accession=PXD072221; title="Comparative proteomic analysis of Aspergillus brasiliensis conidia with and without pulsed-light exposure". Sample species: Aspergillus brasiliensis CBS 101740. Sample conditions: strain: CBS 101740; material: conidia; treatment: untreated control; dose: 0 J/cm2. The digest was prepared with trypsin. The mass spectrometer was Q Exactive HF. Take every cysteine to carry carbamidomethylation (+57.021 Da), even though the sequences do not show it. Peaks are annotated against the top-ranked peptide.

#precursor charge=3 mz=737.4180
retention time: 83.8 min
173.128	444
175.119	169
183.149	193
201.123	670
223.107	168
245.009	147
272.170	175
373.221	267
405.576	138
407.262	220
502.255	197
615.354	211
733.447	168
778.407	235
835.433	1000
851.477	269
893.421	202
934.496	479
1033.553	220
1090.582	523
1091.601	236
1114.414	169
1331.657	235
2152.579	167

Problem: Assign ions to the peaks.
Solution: y1 +R at 175.119, y2 +P at 272.170, y3 +T at 373.221, y4 +E at 502.255, y5 +I at 615.354, y6 +Y at 778.407, y7 +G at 835.433, y8 +V at 934.496, y9 +V at 1033.553, y10 +G at 1090.582, b2 +TV at 201.123, b8 at 851.477, a2 at 173.128, PPLV internal at 407.262

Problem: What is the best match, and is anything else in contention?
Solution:
#1 TVIETPPLVAVGVVGYIETPR	firm